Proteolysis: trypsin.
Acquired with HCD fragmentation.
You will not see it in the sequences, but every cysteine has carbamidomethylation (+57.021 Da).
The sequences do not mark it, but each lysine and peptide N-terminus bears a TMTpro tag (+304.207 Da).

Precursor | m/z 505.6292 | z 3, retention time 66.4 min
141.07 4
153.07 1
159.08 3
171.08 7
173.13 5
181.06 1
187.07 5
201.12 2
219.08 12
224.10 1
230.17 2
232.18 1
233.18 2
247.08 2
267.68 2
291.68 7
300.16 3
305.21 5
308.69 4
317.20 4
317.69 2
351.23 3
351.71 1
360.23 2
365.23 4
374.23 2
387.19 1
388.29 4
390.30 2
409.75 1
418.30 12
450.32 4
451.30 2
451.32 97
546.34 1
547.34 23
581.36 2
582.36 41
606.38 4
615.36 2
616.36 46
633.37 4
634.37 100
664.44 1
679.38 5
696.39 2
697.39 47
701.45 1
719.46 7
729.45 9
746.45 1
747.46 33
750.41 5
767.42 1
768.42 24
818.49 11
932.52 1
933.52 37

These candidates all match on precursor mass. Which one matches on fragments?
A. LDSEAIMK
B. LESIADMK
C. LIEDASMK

B fits best. Matched b and y fragment ions: 5 for A, 11 for B and 5 for C.

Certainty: 99%
Fragment matches:
b3+	634.37
y1+	451.32
y3+	697.39
b3-H2O+	616.36
y2+	582.36
b6+	933.52
b4+	747.46
y4+	768.42
b2+	547.34
b1+	418.30
internal DM-CO	219.08
b5+	818.49
b4-H2O+	729.45
a4+	719.46
y2++	291.68
y3-H2O+	679.38
internal SI-CO	173.13
y4-H2O+	750.41
internal AD	187.07
intact tag	305.21
a3+	606.38
internal AD-CO	159.08
internal IAD	300.16
internal SI	201.12
internal DM	247.08
a1+	390.30
internal SIAD	387.19